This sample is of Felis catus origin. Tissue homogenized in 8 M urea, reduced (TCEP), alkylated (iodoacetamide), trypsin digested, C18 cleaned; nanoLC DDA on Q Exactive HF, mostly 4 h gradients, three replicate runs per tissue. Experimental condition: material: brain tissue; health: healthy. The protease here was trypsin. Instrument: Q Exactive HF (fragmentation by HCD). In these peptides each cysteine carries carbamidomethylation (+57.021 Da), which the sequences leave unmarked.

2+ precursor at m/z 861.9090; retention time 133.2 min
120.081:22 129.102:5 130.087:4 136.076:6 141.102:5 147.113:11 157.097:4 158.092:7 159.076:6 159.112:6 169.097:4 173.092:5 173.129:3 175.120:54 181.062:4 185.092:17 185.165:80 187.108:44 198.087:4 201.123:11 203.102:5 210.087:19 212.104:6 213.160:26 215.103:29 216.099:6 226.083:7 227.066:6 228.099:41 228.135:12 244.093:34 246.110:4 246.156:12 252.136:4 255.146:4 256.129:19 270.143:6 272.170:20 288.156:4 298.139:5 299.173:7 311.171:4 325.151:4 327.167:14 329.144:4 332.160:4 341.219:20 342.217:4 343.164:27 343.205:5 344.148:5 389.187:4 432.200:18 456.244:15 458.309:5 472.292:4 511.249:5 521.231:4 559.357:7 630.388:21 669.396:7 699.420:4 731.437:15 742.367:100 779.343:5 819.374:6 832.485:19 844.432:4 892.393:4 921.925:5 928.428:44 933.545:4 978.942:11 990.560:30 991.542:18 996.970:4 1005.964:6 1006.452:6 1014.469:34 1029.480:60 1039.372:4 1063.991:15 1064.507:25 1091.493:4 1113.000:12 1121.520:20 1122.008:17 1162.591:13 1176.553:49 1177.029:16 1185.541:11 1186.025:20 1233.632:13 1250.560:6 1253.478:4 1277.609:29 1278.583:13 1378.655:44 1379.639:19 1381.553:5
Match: ASSVTTFTGEPNVCPR
Match confidence: 99%
Other candidates: -
Calculated monoisotopic mass: 1721.8043 Da | Precursor mass error: -0.5 ppm | Intensity explained: 36% | Source protein: Cysteine-rich protein 2 (CRIP2, A0ABI7X408) | Location: 104-119 | Precursor neutral mass: 1721.803 Da | Residues the ladder does not order: A1-S2, G9-E10, P11-V13
Identified fragments:
120.081,immonium F
158.092,y1-NH3
159.076,b2
175.120,y1
228.099,b3-H2O
246.110,b3
255.146,y2-NH3
270.143,internal SVT-H2O
272.170,y2
288.156,internal SVT
311.171,internal PNV
327.167,b4-H2O
432.200,y3
742.367,y6
928.428,y8
1029.480,y9
1176.553,y10
1277.609,y11
1378.655,y12